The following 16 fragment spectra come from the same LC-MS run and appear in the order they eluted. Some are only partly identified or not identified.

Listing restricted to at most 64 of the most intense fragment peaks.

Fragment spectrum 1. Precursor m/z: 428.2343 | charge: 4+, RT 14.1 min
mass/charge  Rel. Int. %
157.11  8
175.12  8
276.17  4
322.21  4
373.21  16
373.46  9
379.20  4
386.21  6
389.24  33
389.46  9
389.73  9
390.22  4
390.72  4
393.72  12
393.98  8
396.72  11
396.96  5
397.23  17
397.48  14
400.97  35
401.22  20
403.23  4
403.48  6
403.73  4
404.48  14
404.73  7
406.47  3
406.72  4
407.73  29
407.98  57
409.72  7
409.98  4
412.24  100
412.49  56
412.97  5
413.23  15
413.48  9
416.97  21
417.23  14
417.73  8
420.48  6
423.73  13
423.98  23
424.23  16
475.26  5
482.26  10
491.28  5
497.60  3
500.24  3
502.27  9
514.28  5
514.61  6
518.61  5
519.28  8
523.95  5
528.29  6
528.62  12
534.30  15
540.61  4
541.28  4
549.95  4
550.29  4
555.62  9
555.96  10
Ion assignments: no assignments
Peptide call: not identified

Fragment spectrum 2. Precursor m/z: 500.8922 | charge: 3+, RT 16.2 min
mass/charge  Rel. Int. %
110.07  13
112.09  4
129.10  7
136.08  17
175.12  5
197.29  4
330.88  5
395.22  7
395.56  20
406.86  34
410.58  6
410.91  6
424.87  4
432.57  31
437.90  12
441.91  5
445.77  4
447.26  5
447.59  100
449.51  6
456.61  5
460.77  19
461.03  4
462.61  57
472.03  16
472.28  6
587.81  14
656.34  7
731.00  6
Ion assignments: no assignments
Peptide call: unknown

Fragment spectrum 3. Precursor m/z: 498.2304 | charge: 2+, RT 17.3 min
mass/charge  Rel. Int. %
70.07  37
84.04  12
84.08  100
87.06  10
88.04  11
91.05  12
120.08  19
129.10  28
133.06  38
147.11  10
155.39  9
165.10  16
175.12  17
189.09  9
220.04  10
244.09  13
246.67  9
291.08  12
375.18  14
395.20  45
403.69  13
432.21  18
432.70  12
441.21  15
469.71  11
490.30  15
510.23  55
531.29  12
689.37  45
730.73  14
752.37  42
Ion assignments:
imm Q-NH3: 84.04
a1: 88.04
y1: 175.12
b2: 244.09
y3: 395.20
y6-NH3^2+: 432.21
y4: 510.23
y5: 752.37
Peptide call: DQK[GG]DGYR
Probability correct: 85%

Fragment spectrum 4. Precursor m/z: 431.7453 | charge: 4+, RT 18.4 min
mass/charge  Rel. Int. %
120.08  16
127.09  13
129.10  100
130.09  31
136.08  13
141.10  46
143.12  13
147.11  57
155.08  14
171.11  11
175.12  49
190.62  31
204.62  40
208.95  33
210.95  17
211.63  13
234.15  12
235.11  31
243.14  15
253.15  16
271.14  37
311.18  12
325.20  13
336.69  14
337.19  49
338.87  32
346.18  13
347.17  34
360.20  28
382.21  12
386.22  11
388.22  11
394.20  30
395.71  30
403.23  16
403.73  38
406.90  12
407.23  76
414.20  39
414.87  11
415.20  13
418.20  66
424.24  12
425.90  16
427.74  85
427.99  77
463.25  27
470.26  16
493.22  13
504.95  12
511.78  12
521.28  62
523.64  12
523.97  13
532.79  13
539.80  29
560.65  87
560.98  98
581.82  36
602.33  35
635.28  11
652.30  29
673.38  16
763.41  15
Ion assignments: no assignments
Peptide call: unidentified

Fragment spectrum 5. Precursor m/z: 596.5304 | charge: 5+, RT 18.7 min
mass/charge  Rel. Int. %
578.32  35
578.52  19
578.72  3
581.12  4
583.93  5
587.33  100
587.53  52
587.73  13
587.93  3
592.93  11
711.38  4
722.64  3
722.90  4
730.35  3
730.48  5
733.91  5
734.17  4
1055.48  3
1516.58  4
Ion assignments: no assignments
Peptide call: unidentified

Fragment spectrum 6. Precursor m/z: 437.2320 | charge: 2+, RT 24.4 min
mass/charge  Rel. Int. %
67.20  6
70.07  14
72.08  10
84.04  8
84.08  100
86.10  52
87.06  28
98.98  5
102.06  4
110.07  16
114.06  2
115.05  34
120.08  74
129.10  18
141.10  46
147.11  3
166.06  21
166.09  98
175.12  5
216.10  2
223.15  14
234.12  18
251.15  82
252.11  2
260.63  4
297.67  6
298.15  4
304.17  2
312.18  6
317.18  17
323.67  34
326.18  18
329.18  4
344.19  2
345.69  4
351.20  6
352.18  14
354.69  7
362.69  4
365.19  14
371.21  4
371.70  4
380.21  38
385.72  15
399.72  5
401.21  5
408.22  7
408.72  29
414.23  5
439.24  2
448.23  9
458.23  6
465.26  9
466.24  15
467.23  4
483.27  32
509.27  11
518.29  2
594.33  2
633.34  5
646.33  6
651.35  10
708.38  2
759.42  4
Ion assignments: no assignments
Peptide call: unknown

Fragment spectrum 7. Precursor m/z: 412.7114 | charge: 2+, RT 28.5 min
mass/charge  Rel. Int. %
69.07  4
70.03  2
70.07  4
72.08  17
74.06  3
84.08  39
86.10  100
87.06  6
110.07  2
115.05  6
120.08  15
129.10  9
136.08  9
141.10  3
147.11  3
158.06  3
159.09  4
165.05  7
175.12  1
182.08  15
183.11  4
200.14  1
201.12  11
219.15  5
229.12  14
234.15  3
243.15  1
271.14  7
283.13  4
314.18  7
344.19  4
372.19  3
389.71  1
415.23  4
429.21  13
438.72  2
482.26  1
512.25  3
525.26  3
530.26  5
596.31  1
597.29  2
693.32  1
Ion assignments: no assignments
Peptide call: unidentified

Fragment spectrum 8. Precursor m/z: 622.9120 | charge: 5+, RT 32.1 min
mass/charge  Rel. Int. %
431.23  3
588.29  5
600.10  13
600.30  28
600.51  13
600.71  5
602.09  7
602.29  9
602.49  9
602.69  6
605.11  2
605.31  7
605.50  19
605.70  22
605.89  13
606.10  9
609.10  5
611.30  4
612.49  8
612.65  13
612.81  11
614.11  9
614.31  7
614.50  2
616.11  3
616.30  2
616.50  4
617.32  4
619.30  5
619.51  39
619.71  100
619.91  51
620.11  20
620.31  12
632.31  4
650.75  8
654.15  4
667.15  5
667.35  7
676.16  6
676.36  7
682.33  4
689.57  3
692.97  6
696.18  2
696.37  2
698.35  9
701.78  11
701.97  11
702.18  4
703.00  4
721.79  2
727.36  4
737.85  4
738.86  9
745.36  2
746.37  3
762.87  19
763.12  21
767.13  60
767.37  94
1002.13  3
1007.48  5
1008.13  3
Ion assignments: no assignments
Peptide call: no reliable match

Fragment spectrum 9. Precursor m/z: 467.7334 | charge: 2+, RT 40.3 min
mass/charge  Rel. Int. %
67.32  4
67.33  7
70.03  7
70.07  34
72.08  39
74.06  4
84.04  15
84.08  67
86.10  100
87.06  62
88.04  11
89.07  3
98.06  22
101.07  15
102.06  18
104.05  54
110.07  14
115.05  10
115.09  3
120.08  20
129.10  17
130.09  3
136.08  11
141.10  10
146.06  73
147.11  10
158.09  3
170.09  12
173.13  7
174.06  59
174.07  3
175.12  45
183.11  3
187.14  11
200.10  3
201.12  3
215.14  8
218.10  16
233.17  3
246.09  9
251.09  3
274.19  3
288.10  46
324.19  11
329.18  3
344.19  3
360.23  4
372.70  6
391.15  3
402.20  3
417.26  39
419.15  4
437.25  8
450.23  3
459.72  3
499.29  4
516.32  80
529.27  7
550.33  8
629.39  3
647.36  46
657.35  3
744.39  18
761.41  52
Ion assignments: no assignments
Peptide call: none found

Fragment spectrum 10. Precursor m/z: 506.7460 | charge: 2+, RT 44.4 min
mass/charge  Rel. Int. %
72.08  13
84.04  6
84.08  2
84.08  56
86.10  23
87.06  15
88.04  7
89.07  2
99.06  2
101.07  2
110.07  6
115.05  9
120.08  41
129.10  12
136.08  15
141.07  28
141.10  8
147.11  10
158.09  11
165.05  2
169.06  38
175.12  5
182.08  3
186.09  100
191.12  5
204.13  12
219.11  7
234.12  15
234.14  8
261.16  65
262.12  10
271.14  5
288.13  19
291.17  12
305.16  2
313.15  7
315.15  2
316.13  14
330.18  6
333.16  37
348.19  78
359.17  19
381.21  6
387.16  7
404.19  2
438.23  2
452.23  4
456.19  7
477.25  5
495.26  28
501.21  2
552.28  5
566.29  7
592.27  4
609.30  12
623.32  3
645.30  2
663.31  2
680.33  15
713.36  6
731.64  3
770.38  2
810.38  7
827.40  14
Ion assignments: no assignments
Peptide call: not identified

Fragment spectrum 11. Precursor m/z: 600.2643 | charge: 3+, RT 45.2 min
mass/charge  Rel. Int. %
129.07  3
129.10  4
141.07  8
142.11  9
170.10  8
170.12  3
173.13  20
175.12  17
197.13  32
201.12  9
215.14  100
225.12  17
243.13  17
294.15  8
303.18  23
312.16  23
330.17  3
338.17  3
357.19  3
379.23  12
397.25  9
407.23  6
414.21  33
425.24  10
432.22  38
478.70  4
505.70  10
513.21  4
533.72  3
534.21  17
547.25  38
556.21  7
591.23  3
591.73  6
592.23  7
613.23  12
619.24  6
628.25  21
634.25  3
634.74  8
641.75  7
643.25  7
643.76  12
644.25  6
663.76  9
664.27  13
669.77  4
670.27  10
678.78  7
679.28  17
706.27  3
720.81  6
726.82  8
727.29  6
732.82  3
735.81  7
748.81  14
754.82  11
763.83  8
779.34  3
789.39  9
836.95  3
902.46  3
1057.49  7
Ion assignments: no assignments
Peptide call: unassigned

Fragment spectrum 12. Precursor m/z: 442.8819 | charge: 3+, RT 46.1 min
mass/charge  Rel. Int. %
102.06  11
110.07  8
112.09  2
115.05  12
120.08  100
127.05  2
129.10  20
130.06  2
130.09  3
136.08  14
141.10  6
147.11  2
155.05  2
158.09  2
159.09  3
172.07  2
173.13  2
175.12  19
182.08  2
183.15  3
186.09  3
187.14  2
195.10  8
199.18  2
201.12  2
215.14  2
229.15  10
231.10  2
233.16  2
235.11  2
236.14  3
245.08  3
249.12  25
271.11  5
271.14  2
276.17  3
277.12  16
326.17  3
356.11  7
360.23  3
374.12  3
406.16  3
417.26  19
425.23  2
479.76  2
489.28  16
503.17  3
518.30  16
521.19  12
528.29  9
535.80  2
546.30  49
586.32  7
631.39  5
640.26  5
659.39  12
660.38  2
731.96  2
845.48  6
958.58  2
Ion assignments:
imm E: 102.06
imm R-NH3: 112.09
imm F: 120.08
y1-NH3: 158.09
y1: 175.12
ED internal: 245.08
a2: 249.12
b2: 277.12
b3: 406.16
y2: 417.26
b4-H2O: 503.17
b4: 521.19
y3: 546.30
y4: 659.39
Peptide call: FEEDFIEK[GG]R
Probability correct: 95%

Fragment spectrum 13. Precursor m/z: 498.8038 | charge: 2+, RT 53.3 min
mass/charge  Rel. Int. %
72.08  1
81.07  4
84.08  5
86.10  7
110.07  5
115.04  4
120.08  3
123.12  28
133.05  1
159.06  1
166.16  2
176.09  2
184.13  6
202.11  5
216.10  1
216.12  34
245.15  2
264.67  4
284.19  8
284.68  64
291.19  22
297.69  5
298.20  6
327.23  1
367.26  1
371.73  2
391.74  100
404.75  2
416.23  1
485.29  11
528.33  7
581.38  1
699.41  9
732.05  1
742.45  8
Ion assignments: no assignments
Peptide call: none found

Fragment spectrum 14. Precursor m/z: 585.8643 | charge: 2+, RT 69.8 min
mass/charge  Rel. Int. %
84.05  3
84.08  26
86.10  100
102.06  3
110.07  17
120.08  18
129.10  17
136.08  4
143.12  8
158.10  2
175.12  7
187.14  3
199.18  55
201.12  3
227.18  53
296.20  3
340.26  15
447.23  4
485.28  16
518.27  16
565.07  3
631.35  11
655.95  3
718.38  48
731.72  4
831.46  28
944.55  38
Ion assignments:
imm E-H2O: 84.05
imm L/I: 86.10
imm E: 102.06
y1: 175.12
a2: 199.18
b2: 227.18
b3: 340.26
y5: 718.38
y6: 831.46
y7: 944.55
Peptide call: LLLIATEK[GG]R
Probability correct: 70%

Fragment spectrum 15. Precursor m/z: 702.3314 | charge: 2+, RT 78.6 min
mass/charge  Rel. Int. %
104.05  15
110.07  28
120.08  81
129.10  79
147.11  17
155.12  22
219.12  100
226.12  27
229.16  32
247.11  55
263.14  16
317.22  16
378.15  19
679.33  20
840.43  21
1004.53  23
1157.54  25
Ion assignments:
imm M: 104.05
imm F: 120.08
y1-H2O: 129.10
y1: 147.11
a2: 219.12
b2: 247.11
b3: 378.15
y6: 679.33
y10: 1157.54
Peptide call: M[Oxidation]VMTVFAC[Carbamidomethyl]LMGK
Probability correct: 75%

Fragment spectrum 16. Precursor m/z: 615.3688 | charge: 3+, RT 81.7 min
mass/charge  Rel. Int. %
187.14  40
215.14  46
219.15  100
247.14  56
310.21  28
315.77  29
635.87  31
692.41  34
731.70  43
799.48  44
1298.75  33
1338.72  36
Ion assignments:
LT-CO internal: 187.14
LT internal: 215.14
a2: 219.15
b2: 247.14
y11^2+: 635.87
y12^2+: 692.41
y14^2+: 799.48
Peptide call: FVLTILELSVRPSELK
Probability correct: 60%

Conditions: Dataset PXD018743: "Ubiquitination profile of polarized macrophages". Origin (species): Mus musculus. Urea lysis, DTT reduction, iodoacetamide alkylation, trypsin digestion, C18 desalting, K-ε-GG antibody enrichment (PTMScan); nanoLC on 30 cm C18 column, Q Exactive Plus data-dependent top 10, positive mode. Experimental condition: material: macrophages; treatment: vehicle (PBS); extract: K-ε-GG ubiquitin remnant peptide enrichment. Protein cleavage by trypsin. Spectra were acquired by HCD fragmentation.